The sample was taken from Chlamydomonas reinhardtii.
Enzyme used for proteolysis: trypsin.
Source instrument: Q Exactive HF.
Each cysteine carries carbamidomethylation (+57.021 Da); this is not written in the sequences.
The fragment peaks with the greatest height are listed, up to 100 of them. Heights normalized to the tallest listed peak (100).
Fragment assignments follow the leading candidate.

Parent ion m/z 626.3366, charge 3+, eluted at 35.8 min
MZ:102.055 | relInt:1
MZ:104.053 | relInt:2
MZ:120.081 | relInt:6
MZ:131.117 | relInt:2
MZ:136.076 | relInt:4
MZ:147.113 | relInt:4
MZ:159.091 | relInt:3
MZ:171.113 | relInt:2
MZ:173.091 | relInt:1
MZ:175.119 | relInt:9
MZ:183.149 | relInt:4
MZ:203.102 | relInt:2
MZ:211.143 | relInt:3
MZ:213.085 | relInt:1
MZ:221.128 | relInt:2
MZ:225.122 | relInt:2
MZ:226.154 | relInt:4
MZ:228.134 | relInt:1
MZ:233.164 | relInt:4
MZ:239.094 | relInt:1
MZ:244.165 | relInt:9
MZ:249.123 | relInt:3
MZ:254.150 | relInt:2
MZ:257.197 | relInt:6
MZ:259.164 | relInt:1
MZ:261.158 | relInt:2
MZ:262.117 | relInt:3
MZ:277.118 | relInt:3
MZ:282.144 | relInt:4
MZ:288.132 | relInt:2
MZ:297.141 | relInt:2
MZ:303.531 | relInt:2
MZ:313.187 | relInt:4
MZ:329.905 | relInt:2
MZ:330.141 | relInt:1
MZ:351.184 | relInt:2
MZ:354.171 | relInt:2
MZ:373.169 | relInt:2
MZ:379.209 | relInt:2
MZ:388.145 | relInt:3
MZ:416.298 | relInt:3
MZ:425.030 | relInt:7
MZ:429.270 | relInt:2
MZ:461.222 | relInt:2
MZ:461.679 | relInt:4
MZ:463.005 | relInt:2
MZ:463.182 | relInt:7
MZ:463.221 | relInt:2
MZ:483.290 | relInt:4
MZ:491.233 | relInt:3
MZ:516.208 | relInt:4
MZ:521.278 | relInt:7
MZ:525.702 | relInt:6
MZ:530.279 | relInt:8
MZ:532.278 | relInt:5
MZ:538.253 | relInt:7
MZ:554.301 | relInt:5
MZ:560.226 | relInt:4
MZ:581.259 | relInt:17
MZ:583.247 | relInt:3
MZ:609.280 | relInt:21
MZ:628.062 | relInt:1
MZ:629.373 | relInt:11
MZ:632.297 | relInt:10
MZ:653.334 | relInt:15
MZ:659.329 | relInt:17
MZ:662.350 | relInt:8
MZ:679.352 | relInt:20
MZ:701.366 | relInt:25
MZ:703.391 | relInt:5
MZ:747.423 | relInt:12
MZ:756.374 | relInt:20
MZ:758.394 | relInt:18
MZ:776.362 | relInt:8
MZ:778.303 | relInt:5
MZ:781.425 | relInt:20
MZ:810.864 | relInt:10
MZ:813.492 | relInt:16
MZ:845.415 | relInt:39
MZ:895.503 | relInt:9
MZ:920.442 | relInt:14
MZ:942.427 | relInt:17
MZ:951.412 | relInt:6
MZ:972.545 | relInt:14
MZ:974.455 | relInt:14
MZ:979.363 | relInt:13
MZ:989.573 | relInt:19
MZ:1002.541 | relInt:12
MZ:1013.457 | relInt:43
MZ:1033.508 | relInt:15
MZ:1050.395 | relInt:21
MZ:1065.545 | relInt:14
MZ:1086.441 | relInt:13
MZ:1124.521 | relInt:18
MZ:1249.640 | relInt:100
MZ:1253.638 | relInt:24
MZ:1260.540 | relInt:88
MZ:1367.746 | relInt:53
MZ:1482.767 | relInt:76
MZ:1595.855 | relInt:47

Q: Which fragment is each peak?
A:
147.113,y1 +K
244.165,y2 +P
491.233,y4 +SC
701.366,y6 +PL
351.184,y6(2+)
1367.746,y12
1482.767,y13 +D
1595.855,y14 +L
282.144,b3 +(-17.03)-QAV
532.278,b10(2+)
226.154,y2-18
254.150,a3

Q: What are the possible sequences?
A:
1. (-17.03)-QAVLDGKRPDIPLSCPK [0.99]